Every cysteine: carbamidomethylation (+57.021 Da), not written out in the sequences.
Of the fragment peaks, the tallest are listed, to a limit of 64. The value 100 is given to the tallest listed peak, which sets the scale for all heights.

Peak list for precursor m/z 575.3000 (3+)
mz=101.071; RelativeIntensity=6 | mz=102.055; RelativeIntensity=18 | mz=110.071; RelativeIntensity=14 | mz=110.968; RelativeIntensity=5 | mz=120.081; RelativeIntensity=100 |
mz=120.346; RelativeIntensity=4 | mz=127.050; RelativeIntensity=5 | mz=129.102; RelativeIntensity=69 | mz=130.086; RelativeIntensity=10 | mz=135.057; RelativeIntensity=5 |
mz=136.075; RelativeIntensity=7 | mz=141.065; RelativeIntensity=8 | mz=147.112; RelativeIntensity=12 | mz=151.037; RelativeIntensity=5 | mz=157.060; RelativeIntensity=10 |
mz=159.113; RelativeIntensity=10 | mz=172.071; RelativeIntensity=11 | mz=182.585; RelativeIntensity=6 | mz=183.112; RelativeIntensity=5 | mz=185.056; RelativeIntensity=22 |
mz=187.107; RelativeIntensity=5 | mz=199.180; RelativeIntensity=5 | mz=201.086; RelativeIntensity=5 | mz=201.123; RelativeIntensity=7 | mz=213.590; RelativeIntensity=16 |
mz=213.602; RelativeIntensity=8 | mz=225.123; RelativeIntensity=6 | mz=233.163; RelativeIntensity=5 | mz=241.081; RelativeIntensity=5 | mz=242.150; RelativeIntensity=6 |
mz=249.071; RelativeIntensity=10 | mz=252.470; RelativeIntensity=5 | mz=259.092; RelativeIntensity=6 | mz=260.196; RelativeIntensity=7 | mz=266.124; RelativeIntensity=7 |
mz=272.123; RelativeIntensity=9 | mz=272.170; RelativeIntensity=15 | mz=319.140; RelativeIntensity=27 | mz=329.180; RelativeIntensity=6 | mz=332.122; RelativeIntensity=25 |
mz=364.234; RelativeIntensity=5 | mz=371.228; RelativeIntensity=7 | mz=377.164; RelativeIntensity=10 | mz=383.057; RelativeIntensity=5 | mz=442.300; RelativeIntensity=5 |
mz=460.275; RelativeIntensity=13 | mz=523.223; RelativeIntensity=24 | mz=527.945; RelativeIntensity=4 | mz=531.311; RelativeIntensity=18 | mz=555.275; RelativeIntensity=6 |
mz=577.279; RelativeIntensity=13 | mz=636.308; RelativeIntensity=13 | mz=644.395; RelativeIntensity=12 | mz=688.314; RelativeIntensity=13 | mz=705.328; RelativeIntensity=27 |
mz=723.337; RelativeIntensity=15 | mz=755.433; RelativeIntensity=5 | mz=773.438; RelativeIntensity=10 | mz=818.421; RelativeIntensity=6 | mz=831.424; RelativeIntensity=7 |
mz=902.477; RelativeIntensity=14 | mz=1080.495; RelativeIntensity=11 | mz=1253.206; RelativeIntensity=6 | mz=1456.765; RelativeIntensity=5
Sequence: HQEGALSVEELAAELK
Confidence: 99%
Modifications: none
Formula: C74H122N20O27
Error: -0.4 ppm
Backbone bonds with an ion: 11 of 15
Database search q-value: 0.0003
Protein match: Epiplakin (Eppk1, Q8R0W0)
Protein's organism: Mus musculus
Observed mass: 1722.878 Da
Stretches of unproven order: H1-Q2, E3-A5, A13-E14
Peaks accounted for:
* 147.112 = y1
* 260.196 = y2
* 460.275 = y4
* 531.311 = y5
* 644.395 = y6
* 773.438 = y7
* 902.477 = y8
* 266.124 = b2
* 523.223 = b5
* 636.308 = b6
* 723.337 = b7
* 1080.495 = b10
* 129.102 = y1-H2O
* 130.086 = y1-NH3
* 371.228 = y3-H2O
* 755.433 = y7-H2O
* 705.328 = b7-H2O
* 242.150 = int. GAL
* 272.123 = int. AAE
* 329.180 = int. GALS
* 101.071 = imm Q
* 102.055 = imm E
* 110.071 = imm H

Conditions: Origin (species): Mus musculus. Sample details: strain: Fh1-/- clone 1 cell line; material: cells; genotype: Fh1 knockout; time: 48 hours culture; extract: RIME immunoprecipitation, on-bead tryptic digest. Proteins were proteolysed with trypsin. Instrument = Q Exactive HF; fragmentation = HCD.